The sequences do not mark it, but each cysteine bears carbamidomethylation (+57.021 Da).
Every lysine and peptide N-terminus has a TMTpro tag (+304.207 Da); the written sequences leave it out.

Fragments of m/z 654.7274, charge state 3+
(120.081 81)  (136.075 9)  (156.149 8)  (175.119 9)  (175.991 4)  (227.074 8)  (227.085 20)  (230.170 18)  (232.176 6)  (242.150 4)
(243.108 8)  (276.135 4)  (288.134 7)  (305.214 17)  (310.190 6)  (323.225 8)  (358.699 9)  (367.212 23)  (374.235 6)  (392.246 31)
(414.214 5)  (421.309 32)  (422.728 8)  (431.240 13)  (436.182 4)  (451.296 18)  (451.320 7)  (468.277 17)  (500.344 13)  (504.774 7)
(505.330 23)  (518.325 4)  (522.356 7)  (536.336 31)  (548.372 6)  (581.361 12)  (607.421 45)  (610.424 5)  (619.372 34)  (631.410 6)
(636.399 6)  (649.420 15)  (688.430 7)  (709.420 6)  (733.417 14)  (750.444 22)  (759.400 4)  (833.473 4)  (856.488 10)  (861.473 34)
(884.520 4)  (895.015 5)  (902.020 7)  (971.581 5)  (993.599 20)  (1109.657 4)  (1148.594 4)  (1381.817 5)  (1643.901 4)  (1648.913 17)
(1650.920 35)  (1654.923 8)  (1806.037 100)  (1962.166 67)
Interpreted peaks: y1 +R (175.119), y2 +K (607.421), y6 (993.599), y9 +QFI (1381.817), b1 +Y (468.277), b2 +I (581.361), b3 +Q (709.420), b4 +F (856.488), parent (1962.166), internal ADK (619.372), immonium F (120.081), immonium Y (136.075), tag ion (305.214)
Call: YIQFISLADKR
Match probability: 99%
Mods: only the fixed ones | Mass error: +0.4 ppm | Backbone bonds with an ion: 7 of 10 | Observed mass: 1961.160 Da | Order taken from the database: S6-D9

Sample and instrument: Digest: trypsin. Run on Orbitrap Exploris 480. Multiply charged fragments may be listed at their singly charged m/z, since the data were charge-deconvoluted.